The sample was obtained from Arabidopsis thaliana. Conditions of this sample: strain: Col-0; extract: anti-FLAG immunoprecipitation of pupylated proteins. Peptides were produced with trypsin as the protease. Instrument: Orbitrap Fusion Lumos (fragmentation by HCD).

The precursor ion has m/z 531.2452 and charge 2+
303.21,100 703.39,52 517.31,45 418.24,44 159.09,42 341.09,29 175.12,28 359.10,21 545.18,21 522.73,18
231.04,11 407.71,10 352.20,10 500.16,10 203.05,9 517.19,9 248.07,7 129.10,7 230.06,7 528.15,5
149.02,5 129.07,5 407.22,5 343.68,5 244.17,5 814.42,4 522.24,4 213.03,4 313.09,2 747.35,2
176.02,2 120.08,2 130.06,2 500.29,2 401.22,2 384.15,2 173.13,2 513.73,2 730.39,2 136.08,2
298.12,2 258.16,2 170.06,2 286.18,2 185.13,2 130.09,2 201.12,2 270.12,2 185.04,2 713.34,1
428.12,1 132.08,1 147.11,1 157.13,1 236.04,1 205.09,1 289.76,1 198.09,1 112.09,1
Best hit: C(cam)SQ(-nh3)WVDKR
Confidence: 75%
Precursor neutral mass: 1060.476 Da
Identified fragments:
112.09  imm R-NH3
159.09  imm W
175.12  y1+
230.06  b2-H2O+
248.07  b2+
270.12  internal-Q(-nh3)W-CO
286.18  y2-NH3+
298.12  internal-Q(-nh3)W
303.21  y2+
341.09  b3-H2O+
343.68  y5-NH3++
352.20  y5++
359.10  b3+
407.71  y6++
418.24  y3+
500.29  y4-NH3+
517.19  a4+
517.31  y4+
522.24  precursor-H2O++
522.73  precursor-NH3++
528.15  b4-NH3+
545.18  b4+
703.39  y5+
814.42  y6+